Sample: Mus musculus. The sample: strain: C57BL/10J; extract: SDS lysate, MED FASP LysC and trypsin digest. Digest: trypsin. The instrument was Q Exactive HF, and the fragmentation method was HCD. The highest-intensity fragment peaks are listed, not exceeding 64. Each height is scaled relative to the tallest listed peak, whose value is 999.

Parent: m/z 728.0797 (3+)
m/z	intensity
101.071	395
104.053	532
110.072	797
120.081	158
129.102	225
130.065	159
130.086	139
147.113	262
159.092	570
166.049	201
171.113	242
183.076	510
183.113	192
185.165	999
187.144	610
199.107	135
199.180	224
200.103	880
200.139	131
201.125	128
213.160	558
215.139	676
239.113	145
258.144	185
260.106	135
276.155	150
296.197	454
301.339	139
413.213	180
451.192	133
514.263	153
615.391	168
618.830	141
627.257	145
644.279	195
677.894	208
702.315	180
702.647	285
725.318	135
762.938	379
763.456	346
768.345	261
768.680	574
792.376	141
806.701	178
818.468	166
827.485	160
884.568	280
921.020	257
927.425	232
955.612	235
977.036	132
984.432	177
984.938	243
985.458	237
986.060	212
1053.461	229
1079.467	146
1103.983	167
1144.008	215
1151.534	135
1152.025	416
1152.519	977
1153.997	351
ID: VIESTQGLGNDLAGVLALQRK (0.90)
Chemical formula: C94H164N28O31
Theoretical neutral mass: 2181.2117 Da
Stretches of unproven order: V1-I2, S4-Q6, G7-L8, G9-L12, G14-L16, A17-R20
Ion assignments:
101.071 → immonium Q
129.102 → y1-18
130.086 → y1-17
147.113 → y1
185.165 → a2
213.160 → b2
615.391 → y5
677.894 → y13^2
762.938 → y15^2
818.468 → y16-17^2
884.568 → y8
921.020 → y18^2
955.612 → y9
977.036 → y19-17^2